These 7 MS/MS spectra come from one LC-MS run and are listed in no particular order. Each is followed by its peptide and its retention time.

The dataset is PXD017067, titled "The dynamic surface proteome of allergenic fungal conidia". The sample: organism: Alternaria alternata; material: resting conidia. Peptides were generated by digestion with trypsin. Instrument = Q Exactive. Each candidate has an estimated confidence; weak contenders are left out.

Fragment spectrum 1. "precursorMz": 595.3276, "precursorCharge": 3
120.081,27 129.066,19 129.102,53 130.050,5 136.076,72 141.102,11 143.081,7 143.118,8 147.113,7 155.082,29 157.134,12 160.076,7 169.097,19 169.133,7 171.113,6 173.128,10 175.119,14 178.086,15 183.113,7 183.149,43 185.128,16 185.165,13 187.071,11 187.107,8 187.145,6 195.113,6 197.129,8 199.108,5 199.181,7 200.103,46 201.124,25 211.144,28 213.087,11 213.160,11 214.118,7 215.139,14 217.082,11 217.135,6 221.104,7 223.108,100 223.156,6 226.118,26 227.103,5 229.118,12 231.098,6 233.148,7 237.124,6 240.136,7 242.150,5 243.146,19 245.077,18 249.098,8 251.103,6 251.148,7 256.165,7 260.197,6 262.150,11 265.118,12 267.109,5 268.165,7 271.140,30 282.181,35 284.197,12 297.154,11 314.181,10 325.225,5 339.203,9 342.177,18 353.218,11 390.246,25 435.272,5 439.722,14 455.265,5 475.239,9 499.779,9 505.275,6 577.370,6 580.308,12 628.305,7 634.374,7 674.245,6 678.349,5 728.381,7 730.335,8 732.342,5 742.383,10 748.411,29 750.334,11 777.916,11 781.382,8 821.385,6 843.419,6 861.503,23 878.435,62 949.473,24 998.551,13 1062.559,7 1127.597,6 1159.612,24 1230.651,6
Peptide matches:
  AGAAAIVAPIAPFEDSRK	confident, 99%
What each peak is: 878.435 y7 | 129.102 y1-H2O | 200.103 b3 | 282.181 internal API | 271.140 b4 | 748.411 y14-H2O++ | 120.081 imm F | 390.246 y3 | 949.473 y8 | 1159.612 y10 | 129.066 b2 | 243.146 a4 | 342.177 b5 | 439.722 y7++ | 580.308 y10++ | 284.197 internal AIV | 353.218 internal APIA | 314.181 a5 | 475.239 y8++ | 781.382 y6 | 1062.559 y9 | 268.165 internal VAP | 256.165 internal AAI | 147.113 y1 | 214.118 internal AAA | 505.275 y4 | 1230.651 y11 | 455.265 b6
Recorded at 36.5 min

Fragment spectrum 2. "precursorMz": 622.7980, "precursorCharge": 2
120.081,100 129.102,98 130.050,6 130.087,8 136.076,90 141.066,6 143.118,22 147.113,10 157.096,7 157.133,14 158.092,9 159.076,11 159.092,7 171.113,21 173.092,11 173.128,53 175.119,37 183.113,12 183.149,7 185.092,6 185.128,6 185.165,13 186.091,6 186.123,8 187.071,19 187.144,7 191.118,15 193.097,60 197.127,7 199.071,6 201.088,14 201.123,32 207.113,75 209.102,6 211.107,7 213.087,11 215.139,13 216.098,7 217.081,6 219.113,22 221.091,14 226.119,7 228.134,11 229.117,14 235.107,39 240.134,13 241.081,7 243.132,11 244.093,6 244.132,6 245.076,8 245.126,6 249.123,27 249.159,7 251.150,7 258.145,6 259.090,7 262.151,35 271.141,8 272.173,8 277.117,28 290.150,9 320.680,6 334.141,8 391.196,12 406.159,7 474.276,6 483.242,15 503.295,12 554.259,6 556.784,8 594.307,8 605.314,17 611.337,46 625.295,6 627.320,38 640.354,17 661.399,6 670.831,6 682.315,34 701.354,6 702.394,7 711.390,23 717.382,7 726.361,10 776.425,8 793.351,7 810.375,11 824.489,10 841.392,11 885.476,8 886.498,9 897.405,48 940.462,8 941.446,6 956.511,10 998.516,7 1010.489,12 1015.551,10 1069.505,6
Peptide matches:
  SFISQGAYESR	confident, 99%
What each peak is: 120.081 imm F | 136.076 imm Y | 207.113 a2 | 897.405 y8 | 235.107 b2 | 175.119 y1 | 262.151 y2 | 682.315 y6 | 1010.489 y9 | 391.196 y3 | 810.375 y7 | 158.092 y1-NH3 | 793.351 y7-NH3 | 625.295 y5 | 245.126 y2-NH3 | 554.259 y4
Recorded at 23.0 min

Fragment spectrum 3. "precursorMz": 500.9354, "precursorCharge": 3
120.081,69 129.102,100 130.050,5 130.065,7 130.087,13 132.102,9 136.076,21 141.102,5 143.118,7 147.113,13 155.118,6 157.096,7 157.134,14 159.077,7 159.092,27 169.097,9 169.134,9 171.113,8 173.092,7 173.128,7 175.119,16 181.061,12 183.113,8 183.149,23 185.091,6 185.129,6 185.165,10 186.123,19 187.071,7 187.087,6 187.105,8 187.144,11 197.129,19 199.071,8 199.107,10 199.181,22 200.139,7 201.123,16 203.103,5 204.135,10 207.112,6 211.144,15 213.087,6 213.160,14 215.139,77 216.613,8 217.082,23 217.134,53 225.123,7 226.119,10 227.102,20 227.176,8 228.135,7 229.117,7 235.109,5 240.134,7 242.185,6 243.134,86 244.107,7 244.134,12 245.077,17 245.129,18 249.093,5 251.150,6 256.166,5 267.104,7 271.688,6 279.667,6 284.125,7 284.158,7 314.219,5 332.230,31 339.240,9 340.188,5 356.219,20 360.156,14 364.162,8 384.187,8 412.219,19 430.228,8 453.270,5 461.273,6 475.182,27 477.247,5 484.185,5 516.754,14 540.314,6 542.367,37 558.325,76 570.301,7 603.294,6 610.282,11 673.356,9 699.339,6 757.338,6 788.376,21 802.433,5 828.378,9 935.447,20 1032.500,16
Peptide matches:
  LELLPFDDPEGKK	confident, 99%
What each peak is: 129.102 y1-H2O | 243.134 b2 | 215.139 a2 | 558.325 y5 | 120.081 imm F | 332.230 y3 | 475.182 internal PFDD | 788.376 y7 | 935.447 y8 | 356.219 b3 | 412.219 internal PEGK | 1032.500 y9 | 360.156 internal PFD | 516.754 y9++ | 147.113 y1 | 130.087 y1-NH3 | 244.134 b2 isotope | 673.356 y6 | 284.125 internal PEG | 225.123 b2-H2O | 279.667 y5++ | 540.314 y5-H2O | 461.273 y4 | 314.219 y3-H2O | 453.270 internal ELLP
Recorded at 37.9 min

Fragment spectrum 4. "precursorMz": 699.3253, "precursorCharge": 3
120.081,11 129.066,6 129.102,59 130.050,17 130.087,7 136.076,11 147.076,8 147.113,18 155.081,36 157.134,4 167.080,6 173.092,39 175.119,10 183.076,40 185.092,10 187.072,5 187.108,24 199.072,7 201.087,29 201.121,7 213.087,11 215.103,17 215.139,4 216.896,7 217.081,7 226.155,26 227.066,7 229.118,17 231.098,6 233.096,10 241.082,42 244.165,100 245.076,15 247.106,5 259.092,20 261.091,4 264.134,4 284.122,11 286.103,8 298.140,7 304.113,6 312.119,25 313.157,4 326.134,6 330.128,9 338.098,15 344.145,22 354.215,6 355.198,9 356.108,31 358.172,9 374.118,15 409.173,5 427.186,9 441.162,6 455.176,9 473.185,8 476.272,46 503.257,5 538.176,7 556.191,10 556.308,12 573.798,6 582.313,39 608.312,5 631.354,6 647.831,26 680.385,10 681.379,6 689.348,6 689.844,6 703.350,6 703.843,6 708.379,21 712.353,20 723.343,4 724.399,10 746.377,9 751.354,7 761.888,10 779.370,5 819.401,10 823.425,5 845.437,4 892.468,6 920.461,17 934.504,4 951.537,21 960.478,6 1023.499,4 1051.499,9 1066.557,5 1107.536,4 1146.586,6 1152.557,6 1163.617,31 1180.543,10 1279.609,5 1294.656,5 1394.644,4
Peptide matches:
  EAEEDVEMPDARPAPSQPK	confident, 99%
What each peak is: 244.165 y2 | 129.102 y1-H2O | 476.272 y9++ | 241.082 internal EE-H2O | 183.076 b2-H2O | 173.092 a2 | 582.313 y11++ | 1163.617 y11 | 356.108 internal EED-H2O | 201.087 b2 | 647.831 y12++ | 226.155 y2-H2O | 312.119 b3-H2O | 187.108 internal DV-CO | 344.145 internal EDV | 951.537 y9 | 259.092 internal EE | 712.353 y13++ | 147.113 y1 | 229.118 internal VE | 215.103 internal DV | 245.076 internal ED | 374.118 internal EED | 556.308 y5 | 284.122 internal PDA | 213.087 internal PD | 185.092 internal PS | 724.399 y7 | 556.191 b5-H2O | 761.888 y14++ | 819.401 y15++ | 233.096 internal EM-CO | 330.128 b3 | 355.198 y3-NH3 | 473.185 internal EEDV | 201.121 internal VE-CO | 227.066 internal ED-H2O | 130.087 y1-NH3 | 217.081 internal ED-CO | 441.162 b4-H2O | 326.134 internal EDV-H2O | 231.098 internal EE-CO | 703.843 y13-NH3++ | 1146.586 y11-NH3 | 354.215 y3-H2O | 573.798 y11-NH3++ | 703.350 y13-H2O++ | 167.080 internal PS-H2O | 1294.656 y12 | 1066.557 y10 | 608.312 internal PDARPA | 187.072 internal DA | 934.504 y9-NH3 | 261.091 internal EM
Recorded at 21.3 min

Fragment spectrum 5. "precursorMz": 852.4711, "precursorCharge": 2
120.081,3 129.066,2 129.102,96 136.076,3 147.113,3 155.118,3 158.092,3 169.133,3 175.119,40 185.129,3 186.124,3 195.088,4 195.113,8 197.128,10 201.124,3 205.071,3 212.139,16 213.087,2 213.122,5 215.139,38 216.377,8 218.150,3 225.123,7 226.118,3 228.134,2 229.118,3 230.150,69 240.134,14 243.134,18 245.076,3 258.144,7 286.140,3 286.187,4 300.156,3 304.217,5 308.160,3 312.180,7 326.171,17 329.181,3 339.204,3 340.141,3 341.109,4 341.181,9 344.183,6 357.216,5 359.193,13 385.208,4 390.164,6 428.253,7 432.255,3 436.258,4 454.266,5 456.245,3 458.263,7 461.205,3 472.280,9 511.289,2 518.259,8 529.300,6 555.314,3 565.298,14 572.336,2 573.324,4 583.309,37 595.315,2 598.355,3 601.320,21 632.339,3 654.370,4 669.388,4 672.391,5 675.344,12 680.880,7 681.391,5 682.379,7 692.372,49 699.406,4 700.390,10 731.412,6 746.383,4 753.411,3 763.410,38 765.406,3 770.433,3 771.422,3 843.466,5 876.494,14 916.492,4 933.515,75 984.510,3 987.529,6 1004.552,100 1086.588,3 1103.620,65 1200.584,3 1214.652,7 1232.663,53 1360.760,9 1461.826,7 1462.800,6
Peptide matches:
  EITKEVAGLAPYEKR	confident, 99%
What each peak is: 1004.552 y9 | 933.515 y8 | 230.150 internal TK | 1103.620 y10 | 1232.663 y11 | 692.372 y5 | 175.119 y1 | 215.139 a2 | 763.410 y6 | 583.309 b5-H2O | 601.320 b5 | 243.134 b2 | 326.171 b3-H2O | 212.139 internal TK-H2O | 240.134 internal KE-H2O | 876.494 y7 | 359.193 internal TKE | 675.344 y5-NH3 | 700.390 b6 | 341.181 internal TKE-H2O | 1360.760 y12 | 472.280 b4 | 518.259 internal PYEK | 225.123 b2-H2O | 258.144 internal KE | 458.263 internal TKEV | 680.880 y12++ | 682.379 b6-H2O | 428.253 internal KEVA | 1214.652 y11-H2O | 390.164 internal PYE | 987.529 y9-NH3 | 344.183 b3 | 731.412 y13++ | 454.266 b4-H2O | 672.391 a6 | 843.466 prec-H2O++ | 916.492 y8-NH3 | 573.324 a5 | 746.383 y6-NH3 | 286.187 y2-NH3 | 771.422 b7 | 185.129 internal LA | 432.255 y3 | 1086.588 y10-NH3 | 229.118 internal EV | 753.411 b7-H2O | 136.076 imm Y | 339.204 internal GLAP | 158.092 y1-NH3 | 555.314 b11++ | 765.406 b14++ | 201.124 internal EV-CO | 300.156 internal EVA | 461.205 internal APYE | 228.134 internal VAG | 595.315 y4 | 129.066 internal AG
Recorded at 22.9 min

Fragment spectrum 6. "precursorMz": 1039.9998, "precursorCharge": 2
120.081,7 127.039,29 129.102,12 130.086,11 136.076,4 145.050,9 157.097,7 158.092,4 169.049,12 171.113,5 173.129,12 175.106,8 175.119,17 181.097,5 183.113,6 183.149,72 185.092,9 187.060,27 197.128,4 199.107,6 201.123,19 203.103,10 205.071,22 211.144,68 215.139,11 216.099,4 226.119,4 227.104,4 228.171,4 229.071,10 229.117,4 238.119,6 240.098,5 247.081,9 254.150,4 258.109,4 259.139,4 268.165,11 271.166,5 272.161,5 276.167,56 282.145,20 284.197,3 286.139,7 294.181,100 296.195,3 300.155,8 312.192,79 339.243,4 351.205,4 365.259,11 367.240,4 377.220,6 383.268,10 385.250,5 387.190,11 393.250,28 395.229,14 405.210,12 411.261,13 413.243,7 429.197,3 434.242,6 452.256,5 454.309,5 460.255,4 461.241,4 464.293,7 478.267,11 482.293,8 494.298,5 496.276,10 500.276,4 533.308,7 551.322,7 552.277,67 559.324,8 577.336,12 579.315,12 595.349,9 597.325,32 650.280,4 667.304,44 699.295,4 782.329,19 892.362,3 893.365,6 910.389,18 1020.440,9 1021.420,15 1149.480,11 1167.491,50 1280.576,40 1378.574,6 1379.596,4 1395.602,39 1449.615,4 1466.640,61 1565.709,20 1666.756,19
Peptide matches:
  TTPLTVADIEQQDDFETR	confident, 99%
What each peak is: 294.181 internal TPL-H2O | 312.192 internal TPL | 183.149 internal PL-CO | 211.144 internal PL | 552.277 y4 | 1466.640 y12 | 276.167 y2 | 1167.491 y9 | 667.304 y5 | 1280.576 y10 | 1395.602 y11 | 597.325 internal PLTVAD | 282.145 b3-H2O | 1565.709 y13 | 1666.756 y14 | 782.329 y6 | 201.123 internal TV | 910.389 y7 | 175.119 y1 | 1021.420 y8-NH3 | 395.229 b4-H2O | 411.261 internal PLTV | 405.210 y3 | 173.129 internal TV-CO | 1149.480 y9-H2O | 387.190 internal TVAD | 215.139 internal LT | 203.103 b2 | 496.276 b5-H2O | 185.092 b2-H2O | 595.349 b6-H2O | 1020.440 y8-H2O | 482.293 internal PLTVA | 300.155 b3 | 175.106 a2 | 286.139 internal VAD | 413.243 b4 | 120.081 imm F | 199.107 internal TP | 893.365 y7-NH3 | 183.113 internal TV-H2O | 1378.574 y11-NH3 | 272.161 a3 | 171.113 internal VA | 181.097 internal TP-H2O | 240.098 internal EQ-H2O | 259.139 y2-NH3 | 158.092 y1-NH3 | 1449.615 y12-NH3 | 197.128 internal LT-H2O | 258.109 internal EQ | 229.117 internal DI | 650.280 y5-NH3 | 429.197 internal ADIE
Recorded at 40.5 min

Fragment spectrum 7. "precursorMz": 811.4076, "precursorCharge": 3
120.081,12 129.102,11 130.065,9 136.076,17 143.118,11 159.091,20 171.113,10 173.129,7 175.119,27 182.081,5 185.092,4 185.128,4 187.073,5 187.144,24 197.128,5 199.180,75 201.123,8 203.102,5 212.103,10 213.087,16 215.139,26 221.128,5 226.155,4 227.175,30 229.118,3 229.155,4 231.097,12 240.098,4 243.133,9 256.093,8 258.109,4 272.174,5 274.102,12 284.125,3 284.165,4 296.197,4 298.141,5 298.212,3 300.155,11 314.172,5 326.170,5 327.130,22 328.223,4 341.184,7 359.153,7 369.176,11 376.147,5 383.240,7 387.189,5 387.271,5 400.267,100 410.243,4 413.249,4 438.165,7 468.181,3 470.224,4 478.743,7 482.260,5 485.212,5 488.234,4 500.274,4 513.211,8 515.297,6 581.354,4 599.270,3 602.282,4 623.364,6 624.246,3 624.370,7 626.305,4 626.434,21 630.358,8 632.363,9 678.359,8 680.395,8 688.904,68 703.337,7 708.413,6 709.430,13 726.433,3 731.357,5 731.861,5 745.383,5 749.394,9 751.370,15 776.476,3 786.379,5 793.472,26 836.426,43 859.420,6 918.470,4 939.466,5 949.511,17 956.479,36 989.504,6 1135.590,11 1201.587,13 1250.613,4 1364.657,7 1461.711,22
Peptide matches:
  LIADSITEQPNDWISAYDPKR	confident, 99%
What each peak is: 400.267 y3 | 199.180 a2 | 836.426 y7 | 227.175 b2 | 175.119 y1 | 1461.711 y12 | 327.130 internal PND | 159.091 imm W | 136.076 imm Y | 949.511 y8 | 274.102 internal ADS | 1135.590 y9 | 300.155 internal IAD | 749.394 y6 | 678.359 y5 | 256.093 internal ADS-H2O | 513.211 internal PNDW | 341.184 internal DPK | 1364.657 y11 | 383.240 y3-NH3 | 515.297 y4 | 376.147 internal YDP | 731.861 y12++ isotope | 482.260 b5-H2O | 786.379 y13-H2O++ | 387.189 internal IADS | 731.357 y12++ | 1250.613 y10 | 500.274 b5 | 298.212 b3
Recorded at 42.3 min